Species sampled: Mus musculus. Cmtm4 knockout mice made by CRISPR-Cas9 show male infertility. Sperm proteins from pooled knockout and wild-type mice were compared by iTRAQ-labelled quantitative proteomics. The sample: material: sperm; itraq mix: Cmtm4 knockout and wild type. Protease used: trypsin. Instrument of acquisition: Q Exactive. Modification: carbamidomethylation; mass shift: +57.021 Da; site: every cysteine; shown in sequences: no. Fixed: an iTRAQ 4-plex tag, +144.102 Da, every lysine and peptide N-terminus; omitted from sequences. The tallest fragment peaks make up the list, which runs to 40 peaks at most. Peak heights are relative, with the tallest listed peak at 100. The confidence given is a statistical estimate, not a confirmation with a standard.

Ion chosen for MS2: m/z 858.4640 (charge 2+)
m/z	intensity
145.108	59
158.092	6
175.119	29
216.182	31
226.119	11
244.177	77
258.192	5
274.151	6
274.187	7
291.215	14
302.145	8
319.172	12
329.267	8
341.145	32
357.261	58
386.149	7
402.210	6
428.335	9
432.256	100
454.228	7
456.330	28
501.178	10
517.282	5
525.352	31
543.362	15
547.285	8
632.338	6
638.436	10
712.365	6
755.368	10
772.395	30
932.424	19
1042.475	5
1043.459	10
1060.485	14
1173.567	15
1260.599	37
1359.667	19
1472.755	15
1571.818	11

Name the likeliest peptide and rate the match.
* VIVSLQCPQDLGSR	secure, 99%

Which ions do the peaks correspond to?
| m/z | ion |
|---|---|
| 145.108 | cleaved tag |
| 158.092 | y1-NH3 |
| 175.119 | y1 |
| 216.182 | a1 |
| 226.119 | PQ internal |
| 244.177 | b1 |
| 302.145 | y3-NH3 |
| 319.172 | y3 |
| 329.267 | a2 |
| 341.145 | PQD internal |
| 357.261 | b2 |
| 386.149 | QCP internal |
| 428.335 | a3 |
| 432.256 | y4 |
| 454.228 | PQDL internal |
| 456.330 | b3 |
| 501.178 | CPQD internal |
| 525.352 | b4-H2O |
| 543.362 | b4 |
| 547.285 | y5 |
| 638.436 | b5-H2O |
| 755.368 | y7-NH3 |
| 772.395 | y7 |
| 932.424 | y8 |
| 1042.475 | y9-H2O |
| 1043.459 | y9-NH3 |
| 1060.485 | y9 |
| 1173.567 | y10 |
| 1260.599 | y11 |
| 1359.667 | y12 |
| 1472.755 | y13 |

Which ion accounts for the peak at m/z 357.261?
That's b2 at m/z 357.261, in other words the first 2 residues (VI), charge 1+.

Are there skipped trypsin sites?
Missed sites: 0.

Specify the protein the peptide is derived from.
Armadillo repeat-containing protein 12 (Armc12, Q80X86), residues 312 to 325.

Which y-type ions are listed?
y1, y3, y4, y5, y7, y8, y9, y10, y11, y12 and y13.